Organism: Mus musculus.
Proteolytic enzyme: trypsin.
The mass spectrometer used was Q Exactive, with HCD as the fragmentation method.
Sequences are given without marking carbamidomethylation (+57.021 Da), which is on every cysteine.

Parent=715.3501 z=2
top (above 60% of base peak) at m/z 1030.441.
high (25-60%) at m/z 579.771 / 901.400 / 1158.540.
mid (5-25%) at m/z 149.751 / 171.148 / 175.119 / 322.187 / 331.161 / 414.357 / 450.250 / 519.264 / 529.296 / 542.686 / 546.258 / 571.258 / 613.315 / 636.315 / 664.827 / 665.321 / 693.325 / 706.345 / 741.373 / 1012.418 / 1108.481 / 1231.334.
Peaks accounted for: y1 at 175.119; y2 at 322.187; y3 at 450.250; b5 at 529.296; y8-NH3^2 at 571.258; y8^2 at 579.771; y4 at 613.315; y9^2 at 636.315; y10^2 at 664.827; parent-H2O^2 at 706.345; y5 at 741.373; y6 at 901.400; y7-H2O at 1012.418; y7 at 1030.441; y8 at 1158.540
Peptide: TGIKECQYQFR - 99%
Modified residues: only the fixed ones
Theoretical neutral mass: 1428.6820 Da
Precursor mass error: +2.6 ppm
Taxon: Mus musculus